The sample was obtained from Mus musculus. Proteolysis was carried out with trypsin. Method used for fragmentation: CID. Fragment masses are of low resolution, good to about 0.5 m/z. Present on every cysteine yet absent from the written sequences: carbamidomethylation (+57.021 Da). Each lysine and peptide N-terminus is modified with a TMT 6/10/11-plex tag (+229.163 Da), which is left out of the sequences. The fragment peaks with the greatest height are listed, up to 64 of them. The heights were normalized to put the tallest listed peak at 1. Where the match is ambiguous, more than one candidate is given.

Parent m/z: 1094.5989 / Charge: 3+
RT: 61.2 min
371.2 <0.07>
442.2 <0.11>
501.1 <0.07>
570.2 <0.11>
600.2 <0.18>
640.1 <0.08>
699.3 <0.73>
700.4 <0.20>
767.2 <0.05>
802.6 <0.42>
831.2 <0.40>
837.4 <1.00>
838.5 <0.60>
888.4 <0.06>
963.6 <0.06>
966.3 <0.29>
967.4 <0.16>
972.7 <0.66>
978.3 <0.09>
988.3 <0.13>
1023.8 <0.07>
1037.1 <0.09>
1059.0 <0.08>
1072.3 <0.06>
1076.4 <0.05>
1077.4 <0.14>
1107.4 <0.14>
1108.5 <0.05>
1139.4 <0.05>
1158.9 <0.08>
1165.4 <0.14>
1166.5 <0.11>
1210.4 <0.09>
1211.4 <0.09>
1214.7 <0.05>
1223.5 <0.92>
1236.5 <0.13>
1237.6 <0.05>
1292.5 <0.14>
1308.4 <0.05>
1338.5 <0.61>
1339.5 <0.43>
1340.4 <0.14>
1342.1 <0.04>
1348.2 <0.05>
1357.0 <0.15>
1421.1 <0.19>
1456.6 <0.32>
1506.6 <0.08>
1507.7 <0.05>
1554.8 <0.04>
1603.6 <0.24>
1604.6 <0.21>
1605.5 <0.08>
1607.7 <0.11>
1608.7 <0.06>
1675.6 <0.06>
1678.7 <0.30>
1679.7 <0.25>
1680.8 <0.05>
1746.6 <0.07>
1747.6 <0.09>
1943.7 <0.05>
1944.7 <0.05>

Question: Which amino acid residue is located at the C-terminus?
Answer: Arginine (R).

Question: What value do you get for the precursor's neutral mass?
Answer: Applying (m/z − 1.00728) × 3 yields 3280.775 Da.

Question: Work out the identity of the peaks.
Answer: 371.2 = y3 +PVR, 442.2 = y4 +A, 570.2 = y5 +Q, 837.4 = y8 +PGI, 966.3 = y9 +E, 1165.4 = y11 +AQ, 1236.5 = y12 +A, 1603.6 = y16, 802.6 = y16++, 972.7 = y20++, 1292.5 = y26++, 1342.1 = y27++ +V, 501.1 = b3 +TAV, 600.2 = b4 +V, 699.3 = b5 +V, 1139.4 = b9, 1210.4 = b10 +A, 1338.5 = b11 +Q, 1607.7 = b14 +PAT, 1678.7 = b15 +A, 988.3 = b18++ +PQA, 1023.8 = b19++ +A, 1059.0 = b20++ +A, 1158.9 = b22++ +AQ, 1223.5 = b23++ +E, 1357.0 = b26++ +PGI, 1421.1 = b27++ +Q, 1456.6 = b28++ +A, 1076.4 = y10-H2O, 1077.4 = y10-NH3, 831.2 = b15-H2O++, 700.4 = b5 isotope, 838.5 = y8 isotope, 967.4 = y9 isotope, 1166.5 = y11 isotope, 1211.4 = b10 isotope, 1237.6 = y12 isotope, 1339.5 = b11 isotope, 1604.6 = y16 isotope, 1608.7 = b14 isotope, 1679.7 = b15 isotope

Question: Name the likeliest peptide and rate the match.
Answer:
1. TAVVVPQSQAQPATAPQAAAAQEPGIQAPVR (confidence 0.99)

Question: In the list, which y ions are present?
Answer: y3, y4, y5, y8, y9, y11, y12, y16, y20, y26 and y27.

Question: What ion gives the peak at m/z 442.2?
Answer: That's y4 at m/z 442.2, in other words the last 4 residues (APVR), charge 1+.

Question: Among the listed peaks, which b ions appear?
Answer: b3, b4, b5, b9, b10, b11, b14, b15, b18, b19, b20, b22, b23, b26, b27 and b28.

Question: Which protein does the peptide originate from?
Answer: AP2 associated kinase 1 (Aak1, A0A571BDM4), residues 30 to 60.